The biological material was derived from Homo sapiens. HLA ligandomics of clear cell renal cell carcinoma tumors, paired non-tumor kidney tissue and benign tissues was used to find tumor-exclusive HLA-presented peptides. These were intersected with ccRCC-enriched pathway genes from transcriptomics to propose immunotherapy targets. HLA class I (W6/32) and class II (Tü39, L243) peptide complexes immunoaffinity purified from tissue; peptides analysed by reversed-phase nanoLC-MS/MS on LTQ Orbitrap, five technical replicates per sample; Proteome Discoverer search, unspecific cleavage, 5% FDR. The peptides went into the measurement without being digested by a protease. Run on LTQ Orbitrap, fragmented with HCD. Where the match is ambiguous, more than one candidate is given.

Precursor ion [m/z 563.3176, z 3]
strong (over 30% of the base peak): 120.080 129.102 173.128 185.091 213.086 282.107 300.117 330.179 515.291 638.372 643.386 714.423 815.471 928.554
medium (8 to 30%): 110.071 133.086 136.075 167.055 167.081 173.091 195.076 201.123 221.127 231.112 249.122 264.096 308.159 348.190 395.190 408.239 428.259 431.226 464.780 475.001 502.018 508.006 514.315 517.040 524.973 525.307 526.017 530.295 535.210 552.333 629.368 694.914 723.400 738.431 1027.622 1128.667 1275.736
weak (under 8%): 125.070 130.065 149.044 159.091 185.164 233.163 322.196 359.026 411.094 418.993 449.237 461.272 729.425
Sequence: DPSIFTVLTAKSVRPG, probability 0.99
Theoretical neutral mass: 1686.9305 Da | Precursor error: +0.3 ppm | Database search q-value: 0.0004 | Source protein: Homogentisate 1,2-dioxygenase (HGD, Q93099) | Protein's organism: Homo sapiens | Measured neutral mass: 1686.931 Da | Stretches of unproven order: V13-R14, P15-G16
Explained peaks: 173.09 is y_2; 428.26 is y_4; 515.29 is y_5; 643.39 is y_6; 322.20 is y_6^2; 714.42 is y_7; 815.47 is y_8; 408.24 is y_8^2; 928.55 is y_9; 464.78 is y_9^2; 1027.62 is y_10; 514.32 is y_10^2; 1128.67 is y_11; 1275.74 is y_12; 638.37 is y_12^2; 694.91 is y_13^2; 738.43 is y_14^2; 524.97 is y_15^3; 213.09 is b_2; 300.12 is b_3; 629.37 is y_12-H2O^2; 729.43 is y_14-H2O^2; 195.08 is b_2-H2O; 282.11 is b_3-H2O; 395.19 is b_4-H2O; 185.09 is a_2; 173.13 is int(SI-CO); 201.12 is int(SI); 221.13 is int(FT-CO); 231.11 is int(FT-H2O); 249.12 is int(FT); 330.18 is int(SIF-H2O); 348.19 is int(SIF); 449.24 is int(SIFT); 461.27 is int(IFTV); 120.08 is imm(F); 525.31 is y_15^3+i